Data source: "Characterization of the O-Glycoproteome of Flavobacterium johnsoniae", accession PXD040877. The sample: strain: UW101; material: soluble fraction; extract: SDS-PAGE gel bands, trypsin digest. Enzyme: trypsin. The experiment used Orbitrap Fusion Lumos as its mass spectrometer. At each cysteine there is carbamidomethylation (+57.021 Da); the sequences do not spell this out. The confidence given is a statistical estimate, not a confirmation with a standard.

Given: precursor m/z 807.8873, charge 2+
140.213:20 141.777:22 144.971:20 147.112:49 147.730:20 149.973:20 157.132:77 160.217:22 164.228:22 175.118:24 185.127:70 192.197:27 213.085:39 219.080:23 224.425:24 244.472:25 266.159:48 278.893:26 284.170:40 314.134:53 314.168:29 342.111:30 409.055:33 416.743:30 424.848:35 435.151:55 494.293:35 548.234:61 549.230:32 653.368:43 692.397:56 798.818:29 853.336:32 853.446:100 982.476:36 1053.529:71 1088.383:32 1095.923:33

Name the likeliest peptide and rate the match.
AIETM(ox)AEAEGLQAHK - 99%

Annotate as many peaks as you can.
| m/z | ion |
|---|---|
| 147.11 | y1 |
| 157.13 | a2 |
| 185.13 | b2 |
| 266.16 | y2-H2O |
| 284.17 | y2 |
| 314.17 | b3 |
| 653.37 | y6 |
| 853.45 | y8 |
| 1053.53 | y10 |